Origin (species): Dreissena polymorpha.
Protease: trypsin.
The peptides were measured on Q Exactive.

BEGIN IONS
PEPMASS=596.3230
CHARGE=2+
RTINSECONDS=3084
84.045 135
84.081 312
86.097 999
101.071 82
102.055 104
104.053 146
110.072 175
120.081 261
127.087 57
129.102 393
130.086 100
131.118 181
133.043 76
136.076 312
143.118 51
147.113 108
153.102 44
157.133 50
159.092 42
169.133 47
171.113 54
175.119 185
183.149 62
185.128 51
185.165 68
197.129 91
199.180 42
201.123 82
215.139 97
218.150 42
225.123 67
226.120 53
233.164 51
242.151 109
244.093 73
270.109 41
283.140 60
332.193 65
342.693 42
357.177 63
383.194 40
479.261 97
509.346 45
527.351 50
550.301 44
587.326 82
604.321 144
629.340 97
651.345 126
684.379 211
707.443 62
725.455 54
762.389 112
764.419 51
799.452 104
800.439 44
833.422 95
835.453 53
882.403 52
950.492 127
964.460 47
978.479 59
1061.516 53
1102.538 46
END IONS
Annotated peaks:
ion	m/z
Q-17 immonium	84.045
K-17 immonium	84.081
L/I immonium	86.097
Q immonium	101.071
F immonium	120.081
y1-18	129.102
y1-17	130.086
y1	147.113
y2-17	201.123
y2	218.150
b2-17	225.123
b2	242.151
y3	332.193
b3	357.177
y4	479.261
y5	550.301
y6	651.345
y9	950.492
y10-17	1061.516
Best hit: LQDAITAFNAK
Match probability: 0.99
Mods: none | Theoretical neutral mass: 1190.6295 Da | Precursor mass error: +1.6 ppm | Intensity explained: 47% | Bond coverage: 8 of 10 | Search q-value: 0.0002 | Neutral mass: 1190.631 Da | Order not fixed by the main ion series: L1-Q2, A4-I5